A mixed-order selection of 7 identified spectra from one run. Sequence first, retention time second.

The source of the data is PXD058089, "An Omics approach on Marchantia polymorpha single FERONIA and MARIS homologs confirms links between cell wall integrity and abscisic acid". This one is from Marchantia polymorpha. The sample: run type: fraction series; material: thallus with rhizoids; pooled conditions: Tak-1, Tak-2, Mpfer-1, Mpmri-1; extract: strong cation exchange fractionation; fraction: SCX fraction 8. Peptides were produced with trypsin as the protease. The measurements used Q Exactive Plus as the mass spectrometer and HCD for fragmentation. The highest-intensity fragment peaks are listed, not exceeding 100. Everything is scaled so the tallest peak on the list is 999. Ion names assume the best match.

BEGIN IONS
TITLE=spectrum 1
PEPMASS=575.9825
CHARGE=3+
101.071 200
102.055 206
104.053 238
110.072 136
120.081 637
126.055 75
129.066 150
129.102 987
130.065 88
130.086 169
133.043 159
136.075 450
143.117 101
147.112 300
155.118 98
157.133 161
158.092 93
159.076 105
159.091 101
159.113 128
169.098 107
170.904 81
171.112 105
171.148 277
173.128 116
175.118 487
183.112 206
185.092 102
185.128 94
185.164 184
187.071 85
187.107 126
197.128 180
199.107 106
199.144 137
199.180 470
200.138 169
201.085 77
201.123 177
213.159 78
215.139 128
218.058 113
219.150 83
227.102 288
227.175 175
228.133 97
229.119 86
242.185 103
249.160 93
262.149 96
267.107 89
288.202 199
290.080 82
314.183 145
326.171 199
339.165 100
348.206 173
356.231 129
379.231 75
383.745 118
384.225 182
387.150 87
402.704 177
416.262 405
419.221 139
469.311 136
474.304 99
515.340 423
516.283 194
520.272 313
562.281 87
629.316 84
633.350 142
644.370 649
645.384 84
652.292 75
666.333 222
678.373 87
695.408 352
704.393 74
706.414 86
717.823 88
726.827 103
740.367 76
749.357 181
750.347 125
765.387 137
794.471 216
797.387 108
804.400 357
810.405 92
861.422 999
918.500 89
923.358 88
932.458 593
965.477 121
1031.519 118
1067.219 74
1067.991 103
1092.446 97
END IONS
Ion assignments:
| m/z | ion |
|---|---|
| 175.12 | y1 |
| 288.20 | y2 |
| 416.26 | y3 |
| 644.37 | y5 |
| 804.40 | y6 |
| 402.70 | y6++ |
| 861.42 | y7 |
| 932.46 | y8 |
| 1031.52 | y9 |
| 629.32 | y11++ |
| 242.19 | b2 |
| 356.23 | b3 |
| 469.31 | b4 |
| 695.41 | b6 |
| 348.21 | b6++ |
| 794.47 | b7 |
| 158.09 | y1-NH3 |
| 678.37 | b6-NH3 |
| 228.13 | internal VAG |
| 326.17 | internal PEV |
| 101.07 | imm(Q) |
| 102.06 | imm(E) |
| 133.04 | imm(C(cam)) |
Candidates: {"LKNLPEVAGC[Carbamidomethyl]EVQLR": 0.99}
Retention time: 69.0 min

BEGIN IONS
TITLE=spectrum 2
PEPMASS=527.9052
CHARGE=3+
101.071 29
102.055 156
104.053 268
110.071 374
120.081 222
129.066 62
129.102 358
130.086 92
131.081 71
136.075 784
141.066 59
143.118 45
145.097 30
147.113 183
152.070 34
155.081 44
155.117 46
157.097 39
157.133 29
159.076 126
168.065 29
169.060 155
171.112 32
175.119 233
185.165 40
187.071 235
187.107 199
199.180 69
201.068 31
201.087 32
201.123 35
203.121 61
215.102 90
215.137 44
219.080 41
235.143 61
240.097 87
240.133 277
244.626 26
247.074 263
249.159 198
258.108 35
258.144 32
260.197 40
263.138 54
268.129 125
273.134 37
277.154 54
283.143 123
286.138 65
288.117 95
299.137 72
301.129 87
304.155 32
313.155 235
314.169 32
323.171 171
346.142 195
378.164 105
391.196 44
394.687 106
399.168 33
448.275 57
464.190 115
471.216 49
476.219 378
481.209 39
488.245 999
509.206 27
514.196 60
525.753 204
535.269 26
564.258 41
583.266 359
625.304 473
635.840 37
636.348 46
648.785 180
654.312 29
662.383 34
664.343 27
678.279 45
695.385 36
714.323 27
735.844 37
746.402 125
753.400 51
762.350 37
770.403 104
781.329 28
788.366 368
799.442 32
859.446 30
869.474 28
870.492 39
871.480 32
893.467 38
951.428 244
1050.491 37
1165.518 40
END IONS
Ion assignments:
| m/z | ion |
|---|---|
| 175.12 | y1 |
| 391.20 | y3 |
| 488.25 | y4 |
| 244.63 | y4++ |
| 625.30 | y5 |
| 313.16 | y5++ |
| 788.37 | y6 |
| 394.69 | y6++ |
| 951.43 | y7 |
| 476.22 | y7++ |
| 1050.49 | y8 |
| 525.75 | y8++ |
| 1165.52 | y9 |
| 583.27 | y9++ |
| 648.79 | y10++ |
| 187.07 | b2 |
| 286.14 | b3 |
| 471.22 | y4-NH3 |
| 169.06 | b2-H2O |
| 268.13 | b3-H2O |
| 399.17 | b4-H2O |
| 514.20 | b5-H2O |
| 102.06 | a1 |
| 159.08 | a2 |
| 258.14 | a3 |
| 129.10 | internal GV-CO |
| 157.10 | internal GV |
| 187.11 | internal DV-CO |
| 215.10 | internal DV |
| 219.08 | internal MD-CO |
| 235.14 | internal VY-CO |
| 247.07 | internal MD |
| 263.14 | internal VY |
| 273.13 | internal YH-CO |
| 301.13 | internal YH |
| 346.14 | internal VMD |
| 378.16 | internal DVY |
| 464.19 | internal YYH |
| 509.21 | internal MDVY |
| 104.05 | imm(M) |
| 110.07 | imm(H) |
| 136.08 | imm(Y) |
Candidates: {"EGVMDVYYHPSER": 0.99}
Retention time: 59.5 min

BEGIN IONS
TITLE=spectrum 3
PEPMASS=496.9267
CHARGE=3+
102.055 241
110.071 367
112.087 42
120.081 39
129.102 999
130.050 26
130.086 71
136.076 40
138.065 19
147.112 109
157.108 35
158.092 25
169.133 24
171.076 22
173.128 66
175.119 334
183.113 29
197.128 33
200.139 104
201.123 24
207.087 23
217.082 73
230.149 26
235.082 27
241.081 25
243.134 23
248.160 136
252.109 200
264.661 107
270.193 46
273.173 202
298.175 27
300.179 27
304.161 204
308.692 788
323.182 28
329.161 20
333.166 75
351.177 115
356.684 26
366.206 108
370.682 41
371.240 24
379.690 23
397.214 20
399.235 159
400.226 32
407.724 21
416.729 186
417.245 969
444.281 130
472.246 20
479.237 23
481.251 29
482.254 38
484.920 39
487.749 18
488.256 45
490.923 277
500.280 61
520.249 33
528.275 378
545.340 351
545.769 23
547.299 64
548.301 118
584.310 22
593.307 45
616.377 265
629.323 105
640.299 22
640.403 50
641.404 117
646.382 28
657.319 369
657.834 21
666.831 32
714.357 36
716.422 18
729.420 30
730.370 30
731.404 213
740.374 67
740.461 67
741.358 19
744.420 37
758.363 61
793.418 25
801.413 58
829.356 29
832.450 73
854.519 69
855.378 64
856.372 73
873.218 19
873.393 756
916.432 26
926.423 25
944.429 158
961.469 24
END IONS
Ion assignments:
| m/z | ion |
|---|---|
| 175.12 | y1 |
| 304.16 | y2 |
| 417.25 | y3 |
| 545.34 | y4 |
| 273.17 | y4++ |
| 616.38 | y5 |
| 308.69 | y5++ |
| 731.40 | y6 |
| 366.21 | y6++ |
| 832.45 | y7 |
| 416.73 | y7++ |
| 481.25 | y8++ |
| 545.77 | y9++ |
| 666.83 | y11++ |
| 270.19 | b2 |
| 399.24 | b3 |
| 528.28 | b4 |
| 657.32 | b5 |
| 329.16 | b5++ |
| 758.36 | b6 |
| 379.69 | b6++ |
| 873.39 | b7 |
| 944.43 | b8 |
| 593.31 | b10++ |
| 657.83 | b11++ |
| 157.11 | y1-H2O |
| 158.09 | y1-NH3 |
| 264.66 | y4-NH3++ |
| 300.18 | y5-NH3++ |
| 407.72 | y7-H2O++ |
| 472.25 | y8-H2O++ |
| 640.30 | b5-NH3 |
| 370.68 | b6-H2O++ |
| 855.38 | b7-H2O |
| 856.37 | b7-NH3 |
| 926.42 | b8-H2O |
| 371.24 | a3 |
| 500.28 | a4 |
| 629.32 | a5 |
| 730.37 | a6 |
| 916.43 | a8 |
| 490.92 | precursor-H2O+++ |
| 200.14 | internal AK |
| 217.08 | internal TD |
| 243.13 | internal LE |
| 102.06 | imm(E) |
| 112.09 | imm(R-NH3) |
Candidates: {"RLEEETDAKIER": 0.99}
Likely also present: HNVPVPVTK/2 at m/z 495.79, with y1 147.11, y2 248.16, b2 252.11, b3 351.18, y4 444.28, b5 547.30, y6 640.40
Retention time: 26.6 min

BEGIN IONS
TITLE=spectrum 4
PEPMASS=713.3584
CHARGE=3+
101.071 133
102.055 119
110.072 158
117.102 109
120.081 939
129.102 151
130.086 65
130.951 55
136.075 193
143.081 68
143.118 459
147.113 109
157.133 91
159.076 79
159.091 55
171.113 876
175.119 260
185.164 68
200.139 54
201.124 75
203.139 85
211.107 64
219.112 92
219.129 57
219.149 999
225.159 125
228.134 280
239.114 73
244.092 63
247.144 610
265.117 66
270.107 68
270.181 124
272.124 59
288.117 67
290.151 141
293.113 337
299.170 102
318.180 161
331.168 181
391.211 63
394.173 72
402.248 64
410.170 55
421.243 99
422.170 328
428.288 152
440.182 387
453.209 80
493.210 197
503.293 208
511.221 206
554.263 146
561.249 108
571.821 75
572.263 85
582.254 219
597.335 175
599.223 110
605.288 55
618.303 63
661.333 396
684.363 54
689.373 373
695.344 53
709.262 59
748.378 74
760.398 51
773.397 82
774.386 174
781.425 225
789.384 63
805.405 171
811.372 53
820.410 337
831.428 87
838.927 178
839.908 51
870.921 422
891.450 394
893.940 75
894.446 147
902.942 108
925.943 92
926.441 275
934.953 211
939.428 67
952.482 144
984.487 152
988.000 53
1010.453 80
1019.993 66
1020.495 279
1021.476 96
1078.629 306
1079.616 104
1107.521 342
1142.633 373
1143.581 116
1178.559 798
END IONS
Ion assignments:
| m/z | ion |
|---|---|
| 175.12 | y1 |
| 661.33 | y5 |
| 331.17 | y5++ |
| 760.40 | y6 |
| 831.43 | y7 |
| 1142.63 | y10 |
| 571.82 | y10++ |
| 748.38 | y13++ |
| 805.41 | y14++ |
| 870.92 | y15++ |
| 934.95 | y16++ |
| 984.49 | y17++ |
| 1019.99 | y18++ |
| 171.11 | b2 |
| 270.18 | b3 |
| 597.34 | y5-CH4SO |
| 299.17 | y5-CH4SO++ |
| 1078.63 | y10-CH4SO |
| 838.93 | y15-CH4SO++ |
| 925.94 | y16-H2O++ |
| 926.44 | y16-NH3++ |
| 952.48 | y17-CH4SO++ |
| 988.00 | y18-CH4SO++ |
| 143.12 | a2 |
| 101.07 | imm(Q) |
| 102.06 | imm(E) |
| 110.07 | imm(H) |
Candidates: {"VAVQMNDTHPTLAVPELM[Oxidation]R": 0.90}
Retention time: 76.7 min

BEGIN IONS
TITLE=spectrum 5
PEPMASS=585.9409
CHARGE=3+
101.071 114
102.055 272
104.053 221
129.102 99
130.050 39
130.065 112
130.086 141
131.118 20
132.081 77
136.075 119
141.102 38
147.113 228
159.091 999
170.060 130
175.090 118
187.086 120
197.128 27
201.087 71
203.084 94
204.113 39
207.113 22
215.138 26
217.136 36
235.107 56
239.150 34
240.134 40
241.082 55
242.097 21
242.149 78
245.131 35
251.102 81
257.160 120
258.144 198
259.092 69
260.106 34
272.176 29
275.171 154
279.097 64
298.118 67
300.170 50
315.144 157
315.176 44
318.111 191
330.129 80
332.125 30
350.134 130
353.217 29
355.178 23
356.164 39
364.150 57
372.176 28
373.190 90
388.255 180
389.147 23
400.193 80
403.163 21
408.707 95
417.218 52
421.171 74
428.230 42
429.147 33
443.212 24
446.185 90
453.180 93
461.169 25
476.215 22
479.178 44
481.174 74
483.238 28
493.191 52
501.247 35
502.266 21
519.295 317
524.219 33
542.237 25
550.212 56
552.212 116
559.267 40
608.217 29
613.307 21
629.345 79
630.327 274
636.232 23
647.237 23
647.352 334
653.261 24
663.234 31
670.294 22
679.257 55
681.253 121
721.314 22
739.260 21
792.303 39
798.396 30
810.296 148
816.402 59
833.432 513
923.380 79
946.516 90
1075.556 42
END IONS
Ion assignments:
| m/z | ion |
|---|---|
| 147.11 | y1 |
| 275.17 | y2 |
| 388.26 | y3 |
| 519.30 | y4 |
| 647.35 | y5 |
| 833.43 | y6 |
| 417.22 | y6++ |
| 946.52 | y7 |
| 1075.56 | y8 |
| 203.08 | b2 |
| 318.11 | b3 |
| 481.17 | b4 |
| 552.21 | b5 |
| 681.25 | b6 |
| 810.30 | b7 |
| 923.38 | b8 |
| 129.10 | y1-H2O |
| 130.09 | y1-NH3 |
| 257.16 | y2-H2O |
| 258.14 | y2-NH3 |
| 502.27 | y4-NH3 |
| 630.33 | y5-NH3 |
| 816.40 | y6-NH3 |
| 408.71 | y6-NH3++ |
| 175.09 | a2 |
| 453.18 | a4 |
| 524.22 | a5 |
| 653.26 | a6 |
| 201.09 | internal AE |
| 207.11 | internal YA-CO |
| 217.14 | internal ML-CO |
| 235.11 | internal YA |
| 241.08 | internal EE-H2O |
| 242.15 | internal LQ |
| 245.13 | internal ML |
| 251.10 | internal DY-CO |
| 259.09 | internal EE |
| 260.11 | internal QM |
| 272.18 | internal LW-CO |
| 279.10 | internal DY |
| 300.17 | internal LW |
| 315.14 | internal WQ |
| 330.13 | internal AEE |
| 350.13 | internal ADY |
| 364.15 | internal YAE |
| 372.18 | internal EEL |
| 373.19 | internal QML |
| 421.17 | internal ADYA |
| 428.23 | internal LWQ |
| 443.21 | internal AEEL |
| 446.19 | internal WQM |
| 479.18 | internal DYAE |
| 493.19 | internal YAEE |
| 501.25 | internal QMLQ |
| 559.27 | internal LWQM |
| 101.07 | imm(Q) |
| 102.06 | imm(E) |
| 104.05 | imm(M) |
| 136.08 | imm(Y) |
| 159.09 | imm(W) |
Candidates: {"MADYAEELWQMLQK": 0.99}
Retention time: 97.4 min

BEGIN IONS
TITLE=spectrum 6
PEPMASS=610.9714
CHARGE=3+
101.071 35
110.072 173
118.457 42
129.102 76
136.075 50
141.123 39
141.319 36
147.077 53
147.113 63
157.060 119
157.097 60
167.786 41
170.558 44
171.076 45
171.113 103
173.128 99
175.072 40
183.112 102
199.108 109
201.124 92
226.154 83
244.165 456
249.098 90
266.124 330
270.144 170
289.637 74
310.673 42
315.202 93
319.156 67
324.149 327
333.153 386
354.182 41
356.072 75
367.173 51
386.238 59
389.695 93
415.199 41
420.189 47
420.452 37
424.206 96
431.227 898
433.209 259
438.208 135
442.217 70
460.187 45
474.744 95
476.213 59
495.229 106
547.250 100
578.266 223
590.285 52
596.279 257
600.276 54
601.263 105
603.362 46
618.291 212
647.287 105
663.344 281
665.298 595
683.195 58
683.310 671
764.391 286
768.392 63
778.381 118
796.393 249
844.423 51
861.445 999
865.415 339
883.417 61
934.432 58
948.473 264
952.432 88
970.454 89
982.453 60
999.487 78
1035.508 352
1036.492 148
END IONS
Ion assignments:
| m/z | ion |
|---|---|
| 147.11 | y1 |
| 244.17 | y2 |
| 315.20 | y3 |
| 386.24 | y4 |
| 663.34 | y6 |
| 764.39 | y7 |
| 861.45 | y8 |
| 431.23 | y8++ |
| 948.47 | y9 |
| 474.74 | y9++ |
| 1035.51 | y10 |
| 266.12 | b2 |
| 367.17 | b3 |
| 438.21 | b4 |
| 495.23 | b5 |
| 596.28 | b6 |
| 683.31 | b7 |
| 796.39 | b8 |
| 883.42 | b9 |
| 442.22 | b9++ |
| 970.45 | b10 |
| 129.10 | y1-H2O |
| 226.15 | y2-H2O |
| 844.42 | y8-NH3 |
| 249.10 | b2-NH3 |
| 578.27 | b6-H2O |
| 289.64 | b6-H2O++ |
| 665.30 | b7-H2O |
| 333.15 | b7-H2O++ |
| 778.38 | b8-H2O |
| 389.70 | b8-H2O++ |
| 865.42 | b9-H2O |
| 433.21 | b9-H2O++ |
| 147.08 | internal SS-CO |
| 157.06 | internal SS-H2O |
| 171.11 | internal PT-CO |
| 173.13 | internal SL-CO |
| 175.07 | internal SS |
| 183.11 | internal SL-H2O |
| 199.11 | internal PT |
| 201.12 | internal SL |
| 420.19 | internal YNAA |
| 476.21 | internal PTYN |
| 547.25 | internal PTYNA |
| 618.29 | internal PTYNAA |
| 101.07 | imm(Q) |
| 110.07 | imm(H) |
| 136.08 | imm(Y) |
Candidates: {"HQTAGTSLSSPTYNAAPK": 0.99}
Retention time: 38.4 min

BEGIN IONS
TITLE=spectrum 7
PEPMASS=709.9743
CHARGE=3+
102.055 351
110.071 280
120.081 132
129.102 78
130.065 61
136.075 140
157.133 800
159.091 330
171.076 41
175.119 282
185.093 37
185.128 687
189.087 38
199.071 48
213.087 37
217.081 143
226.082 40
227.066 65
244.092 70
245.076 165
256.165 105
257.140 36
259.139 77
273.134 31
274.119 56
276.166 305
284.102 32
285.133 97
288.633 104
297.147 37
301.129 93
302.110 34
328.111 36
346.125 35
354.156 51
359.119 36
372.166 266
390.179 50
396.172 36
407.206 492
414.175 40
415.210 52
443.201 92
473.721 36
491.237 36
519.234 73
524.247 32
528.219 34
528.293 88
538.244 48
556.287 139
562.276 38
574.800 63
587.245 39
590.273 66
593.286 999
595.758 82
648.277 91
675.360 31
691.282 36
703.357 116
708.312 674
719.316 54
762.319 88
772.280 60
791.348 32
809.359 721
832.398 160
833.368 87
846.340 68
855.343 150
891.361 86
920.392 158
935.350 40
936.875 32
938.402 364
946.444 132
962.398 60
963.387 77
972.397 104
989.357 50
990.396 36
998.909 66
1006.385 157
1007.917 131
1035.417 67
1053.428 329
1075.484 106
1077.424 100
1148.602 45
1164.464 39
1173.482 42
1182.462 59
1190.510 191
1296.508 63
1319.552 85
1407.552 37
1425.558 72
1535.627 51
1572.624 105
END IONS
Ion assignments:
| m/z | ion |
|---|---|
| 175.12 | y1 |
| 276.17 | y2 |
| 407.21 | y3 |
| 593.29 | y4 |
| 297.15 | y4++ |
| 708.31 | y5 |
| 809.36 | y6 |
| 938.40 | y7 |
| 1053.43 | y8 |
| 1182.46 | y9 |
| 1296.51 | y10 |
| 1425.56 | y11 |
| 1572.62 | y12 |
| 855.34 | y13++ |
| 936.88 | y14++ |
| 972.40 | y15++ |
| 1007.92 | y16++ |
| 185.13 | b2 |
| 256.17 | b3 |
| 556.29 | b5 |
| 703.36 | b6 |
| 832.40 | b7 |
| 946.44 | b8 |
| 473.72 | b8++ |
| 1075.48 | b9 |
| 538.24 | b9++ |
| 1190.51 | b10 |
| 595.76 | b10++ |
| 1319.55 | b11 |
| 1535.63 | b13 |
| 259.14 | y2-NH3 |
| 390.18 | y3-NH3 |
| 288.63 | y4-NH3++ |
| 691.28 | y5-NH3 |
| 791.35 | y6-H2O |
| 920.39 | y7-H2O |
| 1035.42 | y8-H2O |
| 1164.46 | y9-H2O |
| 1407.55 | y11-H2O |
| 846.34 | y13-H2O++ |
| 963.39 | y15-H2O++ |
| 998.91 | y16-H2O++ |
| 1173.48 | b10-NH3 |
| 587.25 | b10-NH3++ |
| 157.13 | a2 |
| 528.29 | a5 |
| 675.36 | a6 |
| 189.09 | internal TD-CO |
| 199.07 | internal TD-H2O |
| 217.08 | internal TD |
| 226.08 | internal EN-H2O |
| 227.07 | internal ED-H2O |
| 244.09 | internal EN |
| 245.08 | internal ED |
| 257.14 | internal HF-CO |
| 273.13 | internal YH-CO |
| 274.12 | internal DW-CO |
| 285.13 | internal HF |
| 301.13 | internal YH |
| 302.11 | internal DW |
| 328.11 | internal DET-H2O |
| 346.13 | internal DET |
| 359.12 | internal NED |
| 372.17 | internal AYH |
| 414.18 | internal HFE |
| 443.20 | internal AAYH |
| 519.23 | internal AYHF |
| 528.22 | internal HFEN |
| 102.06 | imm(E) |
| 110.07 | imm(H) |
| 120.08 | imm(F) |
| 136.08 | imm(Y) |
| 159.09 | imm(W) |
Candidates: {"LAAYHFENEDETDWMTR": 0.99}
Retention time: 76.9 min